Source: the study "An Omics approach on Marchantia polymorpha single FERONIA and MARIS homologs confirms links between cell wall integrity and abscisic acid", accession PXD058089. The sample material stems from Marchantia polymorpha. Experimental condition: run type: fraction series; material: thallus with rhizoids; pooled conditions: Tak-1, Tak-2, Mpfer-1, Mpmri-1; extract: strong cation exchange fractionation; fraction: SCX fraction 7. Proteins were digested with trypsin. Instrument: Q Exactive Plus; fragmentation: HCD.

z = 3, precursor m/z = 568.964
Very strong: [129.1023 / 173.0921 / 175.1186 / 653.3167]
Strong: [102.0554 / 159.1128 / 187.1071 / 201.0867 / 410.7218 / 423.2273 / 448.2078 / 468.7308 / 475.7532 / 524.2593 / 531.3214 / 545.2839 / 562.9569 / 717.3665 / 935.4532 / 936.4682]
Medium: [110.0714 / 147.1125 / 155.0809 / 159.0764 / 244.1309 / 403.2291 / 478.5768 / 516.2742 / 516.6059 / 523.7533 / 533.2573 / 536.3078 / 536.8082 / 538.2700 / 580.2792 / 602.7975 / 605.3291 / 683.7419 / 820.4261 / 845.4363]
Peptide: ASIKTETEGEQKIDR, probability 99%
Molecular formula: C70H121N21O28
Calculated monoisotopic mass: 1703.8690 Da
Explained intensity: 38%
Bonds covered: 11 of 14
Source protein: GrpE protein homolog (AXG93_2772s1130, A0A176WGI7)
Location: 195-209
Measured neutral mass: 1703.870 Da
Ions assigned:
y11^2+	653.3167
y1	175.1186
y12^2+	717.3665
imm. E	102.0554
y14^3+	545.2839
y7^2+	423.2273
y4	531.3214
prec-H2O^3+	562.9569
y12^3+	478.5768
y3	403.2291
y9^2+	538.2700
b10^2+	523.7533
b2	159.0764
y13^3+ iso1	516.6059
y10^2+	602.7975
y13^3+	516.2742